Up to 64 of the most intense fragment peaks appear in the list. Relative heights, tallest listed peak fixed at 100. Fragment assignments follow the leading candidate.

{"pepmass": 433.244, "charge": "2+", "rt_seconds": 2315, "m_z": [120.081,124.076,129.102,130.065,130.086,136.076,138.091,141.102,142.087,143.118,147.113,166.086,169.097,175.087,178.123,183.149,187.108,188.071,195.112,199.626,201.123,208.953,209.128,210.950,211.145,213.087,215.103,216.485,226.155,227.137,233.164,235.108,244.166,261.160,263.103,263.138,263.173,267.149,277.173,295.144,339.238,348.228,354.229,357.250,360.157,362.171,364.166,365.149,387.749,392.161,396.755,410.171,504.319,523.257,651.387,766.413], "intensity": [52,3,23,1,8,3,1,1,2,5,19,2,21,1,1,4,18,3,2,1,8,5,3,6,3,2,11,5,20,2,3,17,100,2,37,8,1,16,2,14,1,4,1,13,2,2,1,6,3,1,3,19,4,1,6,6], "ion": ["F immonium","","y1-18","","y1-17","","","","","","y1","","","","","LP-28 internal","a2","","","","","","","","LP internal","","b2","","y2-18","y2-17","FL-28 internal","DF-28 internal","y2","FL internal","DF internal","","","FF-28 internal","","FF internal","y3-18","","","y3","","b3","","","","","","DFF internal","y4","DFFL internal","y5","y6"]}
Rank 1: VDFFLPK
Confidence: 0.99
Chemical formula: C44H64N8O10
Explained intensity: 79%
Bond coverage: 6 of 6
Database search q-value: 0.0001
Cleavage: one end was not made by the enzyme
Order not shown by the fragments: none

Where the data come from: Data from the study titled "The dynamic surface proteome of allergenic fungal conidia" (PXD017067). The study profiles surface-exposed and secreted proteins of allergenic fungal conidia by trypsin shaving, comparing the Aspergillus fumigatus surface proteome across growth temperatures and germination stages, and extends the comparison to Alternaria alternata, Penicillium rubens and Cladosporium herbarum. Sample conditions: organism: Alternaria alternata; material: resting conidia. Protease used: trypsin. The instrument used was Q Exactive.